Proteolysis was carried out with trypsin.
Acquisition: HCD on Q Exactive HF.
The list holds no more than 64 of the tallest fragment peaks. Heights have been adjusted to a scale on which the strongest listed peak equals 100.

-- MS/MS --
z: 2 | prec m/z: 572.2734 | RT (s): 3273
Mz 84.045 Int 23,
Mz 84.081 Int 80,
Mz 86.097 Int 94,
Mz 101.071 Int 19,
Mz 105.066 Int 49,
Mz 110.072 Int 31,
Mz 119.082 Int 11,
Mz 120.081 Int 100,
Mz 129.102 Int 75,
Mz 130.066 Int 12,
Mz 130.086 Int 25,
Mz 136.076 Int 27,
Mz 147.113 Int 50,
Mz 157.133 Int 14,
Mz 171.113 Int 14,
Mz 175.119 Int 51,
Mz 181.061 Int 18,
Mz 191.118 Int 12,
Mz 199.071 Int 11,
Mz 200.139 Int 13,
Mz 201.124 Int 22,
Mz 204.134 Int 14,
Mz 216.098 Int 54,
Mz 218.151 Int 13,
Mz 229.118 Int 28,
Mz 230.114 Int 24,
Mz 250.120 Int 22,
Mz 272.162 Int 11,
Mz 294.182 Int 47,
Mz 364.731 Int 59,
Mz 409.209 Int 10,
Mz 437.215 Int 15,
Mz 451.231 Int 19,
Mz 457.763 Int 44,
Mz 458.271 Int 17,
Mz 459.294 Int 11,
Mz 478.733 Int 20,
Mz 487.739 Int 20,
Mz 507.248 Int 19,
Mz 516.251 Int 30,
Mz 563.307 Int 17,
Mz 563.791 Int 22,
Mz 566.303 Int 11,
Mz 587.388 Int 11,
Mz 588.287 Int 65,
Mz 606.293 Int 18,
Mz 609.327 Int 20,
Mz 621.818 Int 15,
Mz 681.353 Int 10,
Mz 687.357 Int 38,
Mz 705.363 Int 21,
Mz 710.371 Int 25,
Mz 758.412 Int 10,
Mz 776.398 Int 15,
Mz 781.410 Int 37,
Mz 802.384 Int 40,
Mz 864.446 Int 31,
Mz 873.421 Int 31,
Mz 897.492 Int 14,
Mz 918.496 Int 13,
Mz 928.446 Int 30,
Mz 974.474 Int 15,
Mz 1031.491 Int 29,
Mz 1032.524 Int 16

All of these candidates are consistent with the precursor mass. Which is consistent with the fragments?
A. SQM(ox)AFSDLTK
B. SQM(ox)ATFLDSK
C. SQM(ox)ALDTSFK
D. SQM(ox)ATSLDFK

The peptide is SQM(ox)ATSLDFK (D).

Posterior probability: 99%
Assigned peaks:
- y1 +K, 147.113
- y2 +F, 294.182
- y3 +D, 409.209
- y5 +SL, 609.327
- y6 +T, 710.371
- y7 +A, 781.410
- y8 +M(ox), 928.446
- b2 +SQ, 216.098
- y1-H2O, 129.102
- y1-NH3, 130.086
- y8-CH4SO, 864.446
- b2-NH3, 199.071
- immonium Q-NH3, 84.045
- immonium K-NH3, 84.081
- immonium L/I, 86.097
- immonium Q, 101.071
- immonium F, 120.081